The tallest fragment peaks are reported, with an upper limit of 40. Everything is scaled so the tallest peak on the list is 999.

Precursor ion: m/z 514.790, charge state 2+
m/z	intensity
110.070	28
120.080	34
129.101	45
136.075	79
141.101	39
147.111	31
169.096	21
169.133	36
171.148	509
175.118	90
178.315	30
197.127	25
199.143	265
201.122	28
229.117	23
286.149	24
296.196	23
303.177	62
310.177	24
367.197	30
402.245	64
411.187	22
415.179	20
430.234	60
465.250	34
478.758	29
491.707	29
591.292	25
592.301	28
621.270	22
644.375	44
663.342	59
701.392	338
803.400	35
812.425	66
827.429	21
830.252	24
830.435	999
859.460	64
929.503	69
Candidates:
1. VVEGELVQR (firm, 99%)
Modified residues: none
Matched intensity: 77%
Backbone bonds with an ion: 7 of 8
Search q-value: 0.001
Measured neutral mass: 1027.565 Da
Order not shown by the fragments: E5-L6
What each peak is:
175.12,y1
303.18,y2
402.25,y3
644.38,y5
701.39,y6
830.44,y7
929.50,y8
465.25,y8(2+)
199.14,b2
286.15,y2-NH3
812.43,y7-H2O
310.18,b3-H2O
367.20,b4-H2O
171.15,a2
201.12,internal VE-CO
229.12,internal VE
415.18,internal VEGE

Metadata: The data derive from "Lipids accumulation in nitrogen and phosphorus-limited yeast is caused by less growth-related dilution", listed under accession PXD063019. The study's record names Yarrowia lipolytica and Rhodotorula toruloides. The study tests whether lipid accumulation in nitrogen- or phosphorus-limited oleaginous yeasts comes from higher lipid biosynthetic flux or from less dilution by growth, using 13C-glucose tracing and quantitative proteomics in Rhodotorula toruloides and Yarrowia lipolytica. These runs are label-free, absolute-quantification proteomics of R. toruloides lysate spiked with the UPS2 standard and fractionated by reverse-phase HPLC. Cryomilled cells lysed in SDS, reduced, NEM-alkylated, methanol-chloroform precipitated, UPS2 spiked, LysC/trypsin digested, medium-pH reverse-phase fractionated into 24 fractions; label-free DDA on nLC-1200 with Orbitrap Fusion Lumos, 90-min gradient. Conditions of this sample: strain: IFO0880; material: cells; method: label-free data-dependent acquisition, Orbitrap Fusion Lumos. Enzyme: trypsin. Fragmentation = HCD.